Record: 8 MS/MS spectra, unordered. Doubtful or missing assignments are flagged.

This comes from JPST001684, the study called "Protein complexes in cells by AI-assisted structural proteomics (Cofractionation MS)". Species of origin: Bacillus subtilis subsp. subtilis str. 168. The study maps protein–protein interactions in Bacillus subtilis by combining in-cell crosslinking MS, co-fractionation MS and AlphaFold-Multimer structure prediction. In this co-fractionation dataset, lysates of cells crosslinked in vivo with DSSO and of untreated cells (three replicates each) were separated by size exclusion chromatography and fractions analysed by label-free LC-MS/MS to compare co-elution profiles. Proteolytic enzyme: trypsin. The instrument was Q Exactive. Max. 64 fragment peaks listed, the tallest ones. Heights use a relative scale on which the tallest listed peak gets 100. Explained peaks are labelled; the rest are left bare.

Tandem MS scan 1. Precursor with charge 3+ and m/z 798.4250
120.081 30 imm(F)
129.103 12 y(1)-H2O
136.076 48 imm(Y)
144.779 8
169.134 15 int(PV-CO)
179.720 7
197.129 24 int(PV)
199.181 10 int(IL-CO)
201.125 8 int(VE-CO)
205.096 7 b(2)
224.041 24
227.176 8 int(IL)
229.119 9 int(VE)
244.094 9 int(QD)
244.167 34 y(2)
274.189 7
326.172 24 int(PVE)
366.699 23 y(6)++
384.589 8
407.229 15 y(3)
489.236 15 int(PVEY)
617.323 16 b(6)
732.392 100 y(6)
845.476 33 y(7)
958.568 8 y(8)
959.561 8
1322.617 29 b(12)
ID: FGVEALYQDALDILLPVEYPK (90%)
Explained intensity: 88%
Organism: Bacillus subtilis

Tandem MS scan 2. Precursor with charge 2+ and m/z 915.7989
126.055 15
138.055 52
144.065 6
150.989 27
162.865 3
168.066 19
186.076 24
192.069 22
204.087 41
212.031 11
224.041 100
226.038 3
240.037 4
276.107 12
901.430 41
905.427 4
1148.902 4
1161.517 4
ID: unidentified

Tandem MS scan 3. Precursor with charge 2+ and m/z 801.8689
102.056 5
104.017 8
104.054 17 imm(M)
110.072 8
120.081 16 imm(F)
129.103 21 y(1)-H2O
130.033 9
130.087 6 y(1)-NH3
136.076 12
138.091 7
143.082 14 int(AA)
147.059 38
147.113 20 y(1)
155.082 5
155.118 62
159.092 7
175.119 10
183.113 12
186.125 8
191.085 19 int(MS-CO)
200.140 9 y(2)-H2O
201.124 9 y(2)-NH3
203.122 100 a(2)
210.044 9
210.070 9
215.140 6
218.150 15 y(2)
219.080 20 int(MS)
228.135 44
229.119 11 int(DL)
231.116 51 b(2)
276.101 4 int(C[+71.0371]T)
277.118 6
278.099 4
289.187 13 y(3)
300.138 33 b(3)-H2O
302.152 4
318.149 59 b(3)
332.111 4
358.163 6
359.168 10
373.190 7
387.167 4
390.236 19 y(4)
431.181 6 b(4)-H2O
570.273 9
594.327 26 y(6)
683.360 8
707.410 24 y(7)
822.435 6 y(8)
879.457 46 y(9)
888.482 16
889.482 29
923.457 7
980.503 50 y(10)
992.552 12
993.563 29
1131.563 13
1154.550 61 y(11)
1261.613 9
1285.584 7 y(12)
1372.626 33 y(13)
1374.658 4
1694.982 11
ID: VMSMC[+71.0371]TGDLGFTAAK (90%)
Organism: Bacillus subtilis

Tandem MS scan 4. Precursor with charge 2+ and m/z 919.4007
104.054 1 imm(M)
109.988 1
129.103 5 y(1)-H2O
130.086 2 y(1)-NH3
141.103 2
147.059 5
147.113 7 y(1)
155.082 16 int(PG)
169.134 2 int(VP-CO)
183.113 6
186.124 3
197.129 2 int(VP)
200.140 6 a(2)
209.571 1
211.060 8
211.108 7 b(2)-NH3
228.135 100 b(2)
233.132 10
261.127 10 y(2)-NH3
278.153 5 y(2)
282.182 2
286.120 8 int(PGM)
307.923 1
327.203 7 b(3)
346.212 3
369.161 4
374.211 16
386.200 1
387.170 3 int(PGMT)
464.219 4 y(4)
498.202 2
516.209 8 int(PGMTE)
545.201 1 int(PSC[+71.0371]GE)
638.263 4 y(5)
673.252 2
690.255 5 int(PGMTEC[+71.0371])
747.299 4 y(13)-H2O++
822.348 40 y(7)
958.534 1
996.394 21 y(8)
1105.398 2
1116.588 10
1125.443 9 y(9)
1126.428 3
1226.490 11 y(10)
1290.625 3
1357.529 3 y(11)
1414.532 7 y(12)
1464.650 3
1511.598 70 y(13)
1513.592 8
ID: LNVPGMTEC[+71.0371]PSC[+71.0371]GEMK (90%)
Organism: Bacillus subtilis

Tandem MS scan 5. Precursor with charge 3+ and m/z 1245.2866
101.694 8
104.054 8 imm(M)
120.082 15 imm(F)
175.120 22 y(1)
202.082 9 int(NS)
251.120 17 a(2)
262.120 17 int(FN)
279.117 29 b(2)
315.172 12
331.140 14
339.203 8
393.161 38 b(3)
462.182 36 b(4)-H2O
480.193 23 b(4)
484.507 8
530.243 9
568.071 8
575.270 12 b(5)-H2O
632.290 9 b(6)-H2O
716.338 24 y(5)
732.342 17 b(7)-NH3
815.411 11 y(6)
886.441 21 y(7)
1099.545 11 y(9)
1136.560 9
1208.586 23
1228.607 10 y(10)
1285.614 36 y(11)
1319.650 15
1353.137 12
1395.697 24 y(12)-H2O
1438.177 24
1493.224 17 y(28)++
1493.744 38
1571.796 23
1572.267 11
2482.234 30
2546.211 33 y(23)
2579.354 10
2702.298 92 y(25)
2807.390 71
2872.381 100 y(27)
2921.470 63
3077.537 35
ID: MFNSIGVIGLGVMGSNIALNM[+15.9949]ANKGENVAVYNYTR (65%); alternatively MFNSIGVIGLGVM[+15.9949]GSNIALNMANKGENVAVYNYTR (25%)
Positional isomers that this scan does not fully resolve.
Organism: Bacillus subtilis

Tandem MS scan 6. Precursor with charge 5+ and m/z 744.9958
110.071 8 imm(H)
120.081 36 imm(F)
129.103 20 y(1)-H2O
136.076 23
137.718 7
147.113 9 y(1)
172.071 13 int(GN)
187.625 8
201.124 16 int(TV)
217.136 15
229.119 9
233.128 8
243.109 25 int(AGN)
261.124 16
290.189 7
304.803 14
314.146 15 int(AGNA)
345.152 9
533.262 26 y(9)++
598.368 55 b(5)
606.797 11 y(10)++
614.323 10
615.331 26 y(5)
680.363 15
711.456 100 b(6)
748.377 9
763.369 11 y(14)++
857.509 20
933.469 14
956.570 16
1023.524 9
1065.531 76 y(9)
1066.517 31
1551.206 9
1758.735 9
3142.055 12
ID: RNITILPFSAENIKPGMTVIAGNAFPDTHPEIEK (60%)

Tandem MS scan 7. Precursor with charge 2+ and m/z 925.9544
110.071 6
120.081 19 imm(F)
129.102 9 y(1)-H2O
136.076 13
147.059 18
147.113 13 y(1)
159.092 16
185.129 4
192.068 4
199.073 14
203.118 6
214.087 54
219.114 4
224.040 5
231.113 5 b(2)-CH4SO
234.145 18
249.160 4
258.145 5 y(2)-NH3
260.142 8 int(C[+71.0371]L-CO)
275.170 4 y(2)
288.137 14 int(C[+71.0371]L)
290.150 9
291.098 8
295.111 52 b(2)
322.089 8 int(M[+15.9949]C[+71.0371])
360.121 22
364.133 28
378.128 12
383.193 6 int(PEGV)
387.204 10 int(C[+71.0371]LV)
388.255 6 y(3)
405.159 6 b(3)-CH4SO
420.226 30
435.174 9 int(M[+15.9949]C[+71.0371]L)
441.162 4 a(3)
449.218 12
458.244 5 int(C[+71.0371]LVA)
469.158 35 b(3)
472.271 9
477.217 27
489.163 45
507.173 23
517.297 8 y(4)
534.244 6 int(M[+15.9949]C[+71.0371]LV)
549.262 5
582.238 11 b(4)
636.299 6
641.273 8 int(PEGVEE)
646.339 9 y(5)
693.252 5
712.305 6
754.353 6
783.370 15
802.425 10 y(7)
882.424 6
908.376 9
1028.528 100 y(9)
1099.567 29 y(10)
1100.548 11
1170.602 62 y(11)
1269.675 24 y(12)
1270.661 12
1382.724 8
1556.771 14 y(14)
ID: FM[+15.9949]C[+71.0371]LVAAPEGVEELQK (90%)
Organism: Bacillus subtilis

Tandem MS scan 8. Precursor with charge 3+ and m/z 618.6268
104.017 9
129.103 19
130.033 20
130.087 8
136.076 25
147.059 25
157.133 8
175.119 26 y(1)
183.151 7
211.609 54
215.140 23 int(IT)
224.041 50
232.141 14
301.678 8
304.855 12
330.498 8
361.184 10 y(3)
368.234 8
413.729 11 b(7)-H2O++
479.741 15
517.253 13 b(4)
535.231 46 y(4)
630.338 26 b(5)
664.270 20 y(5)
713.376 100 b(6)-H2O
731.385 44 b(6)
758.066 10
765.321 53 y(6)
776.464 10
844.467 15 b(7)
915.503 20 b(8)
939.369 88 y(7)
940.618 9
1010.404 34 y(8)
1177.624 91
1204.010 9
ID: M[+15.9949]RVNITLAC[+71.0371]TEC[+71.0371]GER (90%)
Organism: Bacillus subtilis